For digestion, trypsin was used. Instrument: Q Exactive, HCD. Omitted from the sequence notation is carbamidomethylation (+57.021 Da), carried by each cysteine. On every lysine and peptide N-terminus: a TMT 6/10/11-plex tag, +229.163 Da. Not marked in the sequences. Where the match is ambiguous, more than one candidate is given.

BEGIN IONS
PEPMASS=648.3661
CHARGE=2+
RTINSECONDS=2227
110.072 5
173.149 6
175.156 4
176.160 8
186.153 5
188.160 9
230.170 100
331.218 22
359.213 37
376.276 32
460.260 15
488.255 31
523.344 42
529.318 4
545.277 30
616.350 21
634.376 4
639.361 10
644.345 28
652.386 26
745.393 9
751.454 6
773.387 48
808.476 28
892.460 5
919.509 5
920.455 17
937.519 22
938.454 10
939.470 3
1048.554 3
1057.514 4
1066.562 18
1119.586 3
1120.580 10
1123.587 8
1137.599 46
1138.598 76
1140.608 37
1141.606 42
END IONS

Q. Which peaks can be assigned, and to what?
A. 376.276 [y1+ +K] | 523.344 [y2+ +F] | 652.386 [y3+ +E] | 751.454 [y4+ +V] | 808.476 [y5+ +G] | 937.519 [y6+ +E] | 359.213 [b1+ +E] | 488.255 [b2+ +E] | 545.277 [b3+ +G] | 644.345 [b4+ +V] | 773.387 [b5+ +E] | 920.455 [b6+ +F] | 634.376 [y3-H2O+] | 919.509 [y6-H2O+] | 331.218 [a1+] | 460.260 [a2+] | 616.350 [a4+] | 745.393 [a5+] | 892.460 [a6+] | 639.361 [parent-H2O++] | 230.170 [whole tag]

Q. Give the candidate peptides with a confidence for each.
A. EEGVEFK (99%)